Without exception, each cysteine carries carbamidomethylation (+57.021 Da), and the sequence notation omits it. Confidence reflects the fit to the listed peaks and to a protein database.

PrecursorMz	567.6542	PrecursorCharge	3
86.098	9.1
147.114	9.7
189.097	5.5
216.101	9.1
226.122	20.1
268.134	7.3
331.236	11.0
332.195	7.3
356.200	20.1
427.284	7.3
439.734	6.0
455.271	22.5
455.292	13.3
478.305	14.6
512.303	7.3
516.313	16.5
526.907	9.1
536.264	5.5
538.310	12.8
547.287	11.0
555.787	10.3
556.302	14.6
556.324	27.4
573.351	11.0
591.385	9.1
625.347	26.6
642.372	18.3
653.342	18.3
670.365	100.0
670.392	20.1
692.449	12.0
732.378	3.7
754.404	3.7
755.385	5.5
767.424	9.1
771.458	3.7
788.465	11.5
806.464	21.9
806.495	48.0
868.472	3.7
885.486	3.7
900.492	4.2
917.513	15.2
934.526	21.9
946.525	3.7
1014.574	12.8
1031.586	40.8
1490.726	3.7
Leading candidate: RQAVTNPQNTLFAIK
Confidence in the match: high
Error: +2.2 ppm; Explained intensity: 61%; Cleavages seen: 10 of 14; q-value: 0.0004; Precursor neutral mass: 1699.941 Da; Order taken from the database: R1-A3, N9-T10, A13-I14
Explained peaks: 86.10 (imm(L/I)), 147.11 (y1), 331.24 (y3), 332.20 (LFA internal), 356.20 (b3), 439.73 (b8-17^2), 455.27 (b4), 478.31 (y4), 538.31 (b5-18), 555.79 (b10^2), 556.32 (b5), 591.39 (y5), 642.37 (a6), 653.34 (b6-17), 670.37 (b6), 767.42 (b7), 788.47 (y7-18), 806.46 (y7), 917.51 (y8-17), 934.53 (y8), 1014.57 (y9-17), 1031.59 (y9)

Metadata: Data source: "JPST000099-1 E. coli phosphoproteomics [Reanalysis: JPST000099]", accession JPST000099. The analysed material came from Escherichia coli. Sample details: extract: phosphopeptide enrichment. The digesting enzyme was trypsin. These spectra were measured on TripleTOF 5600.